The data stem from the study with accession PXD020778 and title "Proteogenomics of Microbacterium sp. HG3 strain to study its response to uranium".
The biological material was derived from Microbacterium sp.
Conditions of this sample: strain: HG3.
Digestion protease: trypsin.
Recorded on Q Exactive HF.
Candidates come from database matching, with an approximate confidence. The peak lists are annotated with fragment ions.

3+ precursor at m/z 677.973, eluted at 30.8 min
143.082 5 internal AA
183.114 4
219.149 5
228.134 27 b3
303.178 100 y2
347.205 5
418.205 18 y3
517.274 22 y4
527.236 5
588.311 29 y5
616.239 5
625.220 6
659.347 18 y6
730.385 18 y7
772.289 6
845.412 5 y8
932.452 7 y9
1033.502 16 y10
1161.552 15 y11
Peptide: AGVFDDEHQTSDAAAVDQR
Confidence: confident, 99%
Modifications: none
Theoretical neutral mass: 2030.8930 Da
Bond coverage: 11 of 18
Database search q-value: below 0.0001
Measured neutral mass: 2030.897 Da